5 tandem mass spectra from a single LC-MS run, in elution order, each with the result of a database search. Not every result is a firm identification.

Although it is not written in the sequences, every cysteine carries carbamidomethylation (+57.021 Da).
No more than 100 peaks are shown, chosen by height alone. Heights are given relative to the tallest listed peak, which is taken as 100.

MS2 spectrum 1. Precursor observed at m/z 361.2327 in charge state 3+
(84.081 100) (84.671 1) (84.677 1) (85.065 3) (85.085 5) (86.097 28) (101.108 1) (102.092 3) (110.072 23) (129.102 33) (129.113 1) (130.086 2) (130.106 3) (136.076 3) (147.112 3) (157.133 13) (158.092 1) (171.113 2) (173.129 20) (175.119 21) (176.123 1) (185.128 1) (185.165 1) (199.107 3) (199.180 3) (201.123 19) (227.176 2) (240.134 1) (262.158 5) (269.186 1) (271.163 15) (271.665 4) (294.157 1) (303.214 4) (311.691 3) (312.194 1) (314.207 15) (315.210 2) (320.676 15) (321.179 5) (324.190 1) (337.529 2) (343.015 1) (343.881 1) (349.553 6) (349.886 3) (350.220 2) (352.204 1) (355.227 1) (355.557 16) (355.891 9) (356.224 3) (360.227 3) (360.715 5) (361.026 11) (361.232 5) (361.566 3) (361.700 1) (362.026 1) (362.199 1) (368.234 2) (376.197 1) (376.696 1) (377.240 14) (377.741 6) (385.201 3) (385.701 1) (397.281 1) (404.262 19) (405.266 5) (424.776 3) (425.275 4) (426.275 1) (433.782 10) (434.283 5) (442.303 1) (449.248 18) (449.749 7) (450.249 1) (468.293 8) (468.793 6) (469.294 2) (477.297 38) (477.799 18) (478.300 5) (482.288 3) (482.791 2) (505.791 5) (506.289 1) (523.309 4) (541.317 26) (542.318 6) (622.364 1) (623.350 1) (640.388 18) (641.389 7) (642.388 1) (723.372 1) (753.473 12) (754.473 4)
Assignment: KSLLVHTKR
Est. probability: 99%
Peak labels:
84.081,imm K-NH3
477.297,y8²⁺
86.097,imm L/I
541.317,y4
110.072,imm H
175.119,y1
173.129,internal SL-CO
404.262,y3
201.123,internal SL
477.799,y8²⁺ M+1
640.388,y5
355.557,p-NH3³⁺
314.207,internal SLL
271.163,y4²⁺
377.240,y6²⁺
753.473,y6
433.782,y7²⁺
355.891,p-NH3³⁺ M+1
468.293,y8-H2O²⁺
641.389,y5 M+1
542.318,y4 M+1
468.793,y8-H2O²⁺ M+1
377.741,y6²⁺ M+1
262.158,y4-H2O²⁺
405.266,y3 M+1
434.283,y7²⁺ M+1
361.232,p³⁺
478.300,y8²⁺ M+2
425.275,b4-NH3
303.214,y2
754.473,y6 M+1
523.309,y4-H2O
271.665,y4²⁺ M+1
361.566,p³⁺ M+1
311.691,y5-H2O²⁺
356.224,p-NH3³⁺ M+2
424.776,y7-H2O²⁺
199.180,internal LL-CO
199.107,b2-NH3
350.220,internal LVH
315.210,internal SLL M+1
227.176,internal LL
469.294,y8-H2O²⁺ M+2
368.234,y6-H2O²⁺
312.194,y5-H2O²⁺ M+1
129.113,imm R
442.303,b4
101.108,a1
426.275,b4-NH3 M+1
642.388,y5 M+2
355.227,p-H2O³⁺
158.092,y1-NH3
176.123,y1 M+1

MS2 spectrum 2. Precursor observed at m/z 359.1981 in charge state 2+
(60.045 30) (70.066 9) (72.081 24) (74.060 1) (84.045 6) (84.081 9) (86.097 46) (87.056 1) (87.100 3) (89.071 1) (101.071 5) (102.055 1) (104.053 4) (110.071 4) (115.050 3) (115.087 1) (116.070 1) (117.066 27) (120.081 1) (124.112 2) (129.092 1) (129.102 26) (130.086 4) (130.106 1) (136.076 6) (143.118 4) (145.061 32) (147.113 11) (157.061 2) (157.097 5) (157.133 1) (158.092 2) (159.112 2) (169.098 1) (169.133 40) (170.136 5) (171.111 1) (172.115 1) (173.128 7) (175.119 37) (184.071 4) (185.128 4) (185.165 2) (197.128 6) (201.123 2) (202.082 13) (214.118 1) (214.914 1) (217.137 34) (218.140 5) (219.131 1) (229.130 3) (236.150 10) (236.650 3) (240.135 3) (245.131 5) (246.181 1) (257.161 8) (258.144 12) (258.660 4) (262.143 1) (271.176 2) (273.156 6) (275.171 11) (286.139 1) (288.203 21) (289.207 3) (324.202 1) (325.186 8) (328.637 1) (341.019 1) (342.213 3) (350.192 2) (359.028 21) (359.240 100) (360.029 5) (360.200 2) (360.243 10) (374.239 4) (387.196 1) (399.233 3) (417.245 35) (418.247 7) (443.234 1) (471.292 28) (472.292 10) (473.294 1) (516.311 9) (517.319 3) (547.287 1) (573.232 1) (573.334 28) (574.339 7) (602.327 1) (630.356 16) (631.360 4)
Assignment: SGGVELR
Est. probability: 75%
Other contenders: SGGVEIR (confidence 25%)
I/L variants: identical fragment masses.
Peak labels under the best match:
86.097,imm L/I
175.119,y1
417.245,y3
145.061,b2
60.045,a1
573.334,y5
117.066,a2
129.102,internal GV-CO
72.081,imm V
288.203,y2
630.356,y6
202.082,b3
516.311,y4
418.247,y3 M+1
574.339,y5 M+1
84.045,imm E-H2O
157.097,internal GV
258.660,y4²⁺
631.360,y6 M+1
184.071,b3-H2O
399.233,y3-H2O
517.319,y4 M+1
87.100,imm L/I M+1
115.050,internal GG
289.207,y2 M+1
158.092,y1-NH3
350.192,p-H2O²⁺
271.176,y2-NH3
286.139,internal GVE
102.055,imm E
214.118,internal GGV
87.056,internal GG-CO
130.106,internal GV-CO M+1

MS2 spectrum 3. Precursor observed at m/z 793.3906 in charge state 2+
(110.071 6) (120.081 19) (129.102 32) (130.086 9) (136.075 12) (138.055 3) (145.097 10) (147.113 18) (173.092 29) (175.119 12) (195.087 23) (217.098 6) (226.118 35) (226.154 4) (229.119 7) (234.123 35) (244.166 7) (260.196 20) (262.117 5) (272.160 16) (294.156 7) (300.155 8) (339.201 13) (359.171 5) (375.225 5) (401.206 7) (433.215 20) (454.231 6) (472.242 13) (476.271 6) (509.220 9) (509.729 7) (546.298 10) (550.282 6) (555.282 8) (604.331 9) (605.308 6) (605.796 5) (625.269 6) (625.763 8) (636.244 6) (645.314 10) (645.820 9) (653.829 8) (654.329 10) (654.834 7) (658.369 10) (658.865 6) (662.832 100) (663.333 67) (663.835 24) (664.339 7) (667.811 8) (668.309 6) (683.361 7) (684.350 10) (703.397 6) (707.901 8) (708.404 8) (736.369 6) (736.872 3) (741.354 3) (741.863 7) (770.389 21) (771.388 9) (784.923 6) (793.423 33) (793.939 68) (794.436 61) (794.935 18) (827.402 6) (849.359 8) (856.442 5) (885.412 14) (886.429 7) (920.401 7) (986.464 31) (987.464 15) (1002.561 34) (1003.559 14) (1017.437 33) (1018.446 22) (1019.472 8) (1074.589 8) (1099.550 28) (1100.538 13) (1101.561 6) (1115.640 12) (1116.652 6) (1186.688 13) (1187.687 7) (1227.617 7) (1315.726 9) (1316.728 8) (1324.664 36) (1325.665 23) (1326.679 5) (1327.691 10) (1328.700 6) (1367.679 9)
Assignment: NFPQLTDSHIGNSR
Est. probability: 99%
Peak labels:
662.832,y12²⁺
663.333,y12²⁺ M+1
1324.664,y12
234.123,a2
986.464,y9
1099.550,y10
663.835,y12²⁺ M+2
1325.665,y12 M+1
770.389,y7
433.215,y4
120.081,imm F
987.464,y9 M+1
885.412,y8
339.201,internal PQL
175.119,y1
546.298,y5
654.329,y12-H2O²⁺ M+1
771.388,y7 M+1
653.829,y12-H2O²⁺
1227.617,y11
654.834,y12-H2O²⁺ M+2
664.339,y12²⁺ M+3
683.361,y6
110.071,imm H
605.308,y11-H2O²⁺
736.369,y13²⁺
550.282,y10²⁺
605.796,b11²⁺
359.171,b3
1326.679,y12 M+2
262.117,b2
736.872,y13²⁺ M+1

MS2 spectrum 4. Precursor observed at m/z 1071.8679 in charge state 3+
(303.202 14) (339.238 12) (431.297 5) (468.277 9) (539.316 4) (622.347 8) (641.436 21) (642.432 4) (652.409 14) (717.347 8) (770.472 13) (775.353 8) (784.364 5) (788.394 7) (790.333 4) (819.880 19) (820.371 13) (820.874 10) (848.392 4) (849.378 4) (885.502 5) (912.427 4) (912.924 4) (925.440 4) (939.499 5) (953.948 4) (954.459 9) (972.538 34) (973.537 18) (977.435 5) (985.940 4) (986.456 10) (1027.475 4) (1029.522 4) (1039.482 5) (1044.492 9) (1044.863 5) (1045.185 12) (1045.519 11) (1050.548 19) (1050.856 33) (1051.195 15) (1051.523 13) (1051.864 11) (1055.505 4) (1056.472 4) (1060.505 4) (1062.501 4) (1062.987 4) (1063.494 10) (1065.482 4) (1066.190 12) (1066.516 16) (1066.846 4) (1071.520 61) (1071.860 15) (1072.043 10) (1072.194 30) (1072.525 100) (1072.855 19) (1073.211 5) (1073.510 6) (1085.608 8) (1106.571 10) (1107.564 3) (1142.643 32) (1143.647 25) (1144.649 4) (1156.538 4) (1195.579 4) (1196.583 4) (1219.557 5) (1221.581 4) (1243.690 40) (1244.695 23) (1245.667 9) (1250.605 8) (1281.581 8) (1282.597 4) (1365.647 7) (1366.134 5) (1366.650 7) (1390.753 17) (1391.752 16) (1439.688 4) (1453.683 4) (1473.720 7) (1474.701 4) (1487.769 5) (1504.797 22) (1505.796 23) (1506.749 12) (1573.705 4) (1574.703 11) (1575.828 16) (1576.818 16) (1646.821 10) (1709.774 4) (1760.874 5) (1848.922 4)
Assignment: KPLEALGM(ox)TDM(ox)FSNAANFTGISDEPLKVGK
Est. probability: 99%
Peak labels:
1072.525,p³⁺ M+2
1243.690,y12
972.538,y9
1142.643,y11
1072.194,p³⁺ M+1
1143.647,y11 M+1
1505.796,y14 M+1
1244.695,y12 M+1
1504.797,y14
641.436,y6
1072.855,p³⁺ M+3
819.880,b15²⁺
973.537,y9 M+1
1390.753,y13
1066.516,p-NH3³⁺ M+1
1391.752,y13 M+1
1575.828,y15
1576.818,y15 M+1
1071.860,p³⁺
652.409,b6
303.202,y3
770.472,y7
1066.190,p-NH3³⁺
339.238,b3
468.277,b4
1085.608,y10
1281.581,y24²⁺
775.353,b14-H2O²⁺
622.347,y12²⁺
939.499,b9-H2O
977.435,b18-NH3²⁺
1487.769,y14-NH3
885.502,y8
784.364,b14²⁺
431.297,y4
1219.557,b11
1055.505,b10-NH3
985.940,b18²⁺
1144.649,y11 M+2
1027.475,b19-H2O²⁺
912.427,b17²⁺
1709.774,b16
539.316,b5
1066.846,p-NH3³⁺ M+2
1056.472,b20-NH3²⁺
1156.538,b22-NH3²⁺
1453.683,b13
912.924,b17²⁺ M+1

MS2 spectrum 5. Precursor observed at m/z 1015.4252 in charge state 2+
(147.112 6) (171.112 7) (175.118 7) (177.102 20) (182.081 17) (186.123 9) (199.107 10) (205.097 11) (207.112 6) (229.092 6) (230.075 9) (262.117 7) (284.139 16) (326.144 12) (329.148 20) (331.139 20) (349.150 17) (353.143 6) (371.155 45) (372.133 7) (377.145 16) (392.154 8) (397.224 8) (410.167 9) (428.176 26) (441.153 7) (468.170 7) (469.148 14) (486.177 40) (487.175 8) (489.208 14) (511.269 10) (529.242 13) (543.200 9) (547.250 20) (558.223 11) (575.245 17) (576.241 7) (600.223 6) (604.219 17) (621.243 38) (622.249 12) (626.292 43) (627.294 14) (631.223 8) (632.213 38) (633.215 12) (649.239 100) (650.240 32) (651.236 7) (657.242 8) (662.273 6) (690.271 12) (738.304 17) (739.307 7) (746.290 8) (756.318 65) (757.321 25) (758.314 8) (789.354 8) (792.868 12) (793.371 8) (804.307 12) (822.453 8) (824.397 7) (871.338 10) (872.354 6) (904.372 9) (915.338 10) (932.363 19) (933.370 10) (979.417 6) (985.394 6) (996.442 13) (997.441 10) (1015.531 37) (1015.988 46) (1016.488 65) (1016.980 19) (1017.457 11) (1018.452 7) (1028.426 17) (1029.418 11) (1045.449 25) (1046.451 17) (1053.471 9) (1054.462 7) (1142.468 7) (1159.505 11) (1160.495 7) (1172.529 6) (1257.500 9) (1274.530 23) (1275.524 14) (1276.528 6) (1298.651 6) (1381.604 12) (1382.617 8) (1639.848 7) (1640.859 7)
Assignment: CPNNYPWINDPTGDGFY
Est. probability: 99%
Peak labels:
649.239,b5
756.318,y7
371.155,internal DPTG
626.292,internal PWIND
486.177,b4
632.213,b5-NH3
621.243,a5
650.240,b5 M+1
428.176,internal NDPT
1045.449,b8
757.321,y7 M+1
1274.530,b10
329.148,y2
177.102,internal GF-CO
932.363,b7
738.304,y7-H2O
575.245,internal PTGDGF
1046.451,b8 M+1
182.081,y1
1028.426,b8-NH3
284.139,internal PW
377.145,internal GDGF
1275.524,b10 M+1
627.294,internal PWIND M+1
489.208,internal PNNY
469.148,b4-NH3
529.242,internal WIND
622.249,a5 M+1
633.215,b5-NH3 M+1
1381.604,y12
326.144,internal PNN
1017.457,a8
1159.505,b9
205.097,internal GF
558.223,y5
933.370,b7 M+1
199.107,internal PT
915.338,b7-NH3
871.338,y8
230.075,internal ND
1257.500,b10-NH3
904.372,a7
1382.617,y12 M+1
746.290,b6
631.223,b5-H2O
397.224,internal PWI
392.154,internal NNY
468.170,b4-H2O
171.112,internal PT-CO
1018.452,a8 M+1
372.133,b3
739.307,y7-H2O M+1
1142.468,b9-NH3
985.394,y9
229.092,internal NN
1276.528,b10 M+2

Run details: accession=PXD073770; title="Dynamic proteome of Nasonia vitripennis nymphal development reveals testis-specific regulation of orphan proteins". The specimen is from Nasonia vitripennis. The digestion used trypsin. Spectra were acquired on Q Exactive HF.